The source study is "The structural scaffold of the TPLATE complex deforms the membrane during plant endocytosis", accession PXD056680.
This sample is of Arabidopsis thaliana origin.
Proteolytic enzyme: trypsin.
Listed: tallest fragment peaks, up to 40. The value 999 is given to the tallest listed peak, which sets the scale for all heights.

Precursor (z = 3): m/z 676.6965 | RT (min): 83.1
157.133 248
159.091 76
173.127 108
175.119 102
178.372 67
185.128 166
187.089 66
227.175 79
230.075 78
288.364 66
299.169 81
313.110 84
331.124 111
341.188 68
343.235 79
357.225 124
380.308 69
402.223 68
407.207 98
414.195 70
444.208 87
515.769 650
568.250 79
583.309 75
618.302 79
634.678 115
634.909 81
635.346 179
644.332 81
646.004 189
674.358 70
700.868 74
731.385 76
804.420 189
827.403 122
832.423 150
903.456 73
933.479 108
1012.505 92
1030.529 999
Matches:
  ALNDTIITGVPTTINYH[Carbamidomethyl]K	moderate, 75%
  other	very weak, 25%
Precursor neutral mass: 2027.068 Da
Peak annotations: 157.133 a2; 185.128 b2; 227.175 internal II; 230.075 internal ND; 299.169 b3; 313.110 internal NDT-H2O; 331.124 internal NDT; 341.188 y2; 414.195 b4; 444.208 internal LNDT; 515.769 y8^2; 618.302 y4; 644.332 y11^2; 700.868 y12^2; 731.385 y5; 832.423 y6; 933.479 y7; 1012.505 y8-H2O; 1030.529 y8